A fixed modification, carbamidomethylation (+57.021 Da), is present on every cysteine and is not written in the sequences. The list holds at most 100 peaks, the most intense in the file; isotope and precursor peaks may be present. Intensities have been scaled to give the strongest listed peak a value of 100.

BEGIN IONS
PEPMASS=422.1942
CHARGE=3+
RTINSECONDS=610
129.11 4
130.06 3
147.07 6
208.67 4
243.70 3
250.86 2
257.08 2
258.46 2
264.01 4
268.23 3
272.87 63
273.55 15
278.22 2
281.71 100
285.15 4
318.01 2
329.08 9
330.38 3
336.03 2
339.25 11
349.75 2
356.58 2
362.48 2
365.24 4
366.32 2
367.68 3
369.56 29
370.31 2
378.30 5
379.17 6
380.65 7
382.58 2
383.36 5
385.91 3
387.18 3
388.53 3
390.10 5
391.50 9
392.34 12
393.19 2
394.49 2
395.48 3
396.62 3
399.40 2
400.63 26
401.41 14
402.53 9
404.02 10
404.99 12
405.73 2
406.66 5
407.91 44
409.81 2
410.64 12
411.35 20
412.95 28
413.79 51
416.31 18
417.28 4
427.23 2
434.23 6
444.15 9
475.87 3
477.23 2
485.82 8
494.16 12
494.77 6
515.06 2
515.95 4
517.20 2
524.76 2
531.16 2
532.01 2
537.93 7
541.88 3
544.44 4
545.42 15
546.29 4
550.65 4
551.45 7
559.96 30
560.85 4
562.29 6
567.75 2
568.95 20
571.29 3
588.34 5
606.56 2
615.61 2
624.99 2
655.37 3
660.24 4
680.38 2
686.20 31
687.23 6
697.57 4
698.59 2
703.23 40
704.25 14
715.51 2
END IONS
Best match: [Carbamyl]-DRESGDQRMK (0.85)
Modifications: carbamylation on the N-terminus
Monoisotopic mass: 1263.5626 Da
Mass error: -1.4 ppm
Matched intensity: 32%
Bonds covered: 8 of 9
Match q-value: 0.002
Order not shown by the fragments: R2-E3
Identified fragments: y1 (147.07), y4++ (281.71), y5++ (339.25), y9+++ (369.56), y7++ (411.35), y3 (434.23), b3 (444.15), b8++ (494.16), b4 (531.16), b9++ (559.96), y4 (562.29), b5 (588.34), b6 (703.23), b6 iso1 (704.25)

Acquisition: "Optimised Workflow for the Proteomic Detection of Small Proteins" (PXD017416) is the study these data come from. Source species: Bacillus subtilis subsp. subtilis str. 168. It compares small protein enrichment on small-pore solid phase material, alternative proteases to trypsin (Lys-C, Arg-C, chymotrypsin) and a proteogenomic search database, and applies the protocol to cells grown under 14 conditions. Sample details: strain: 168 trp+; material: cells; extract: Lys-C digest; method: LTQ Orbitrap Elite, CID. Enzyme: trypsin. How were the ions fragmented? By CID. Fragments were measured at unit resolution, so match them within 0.5 m/z.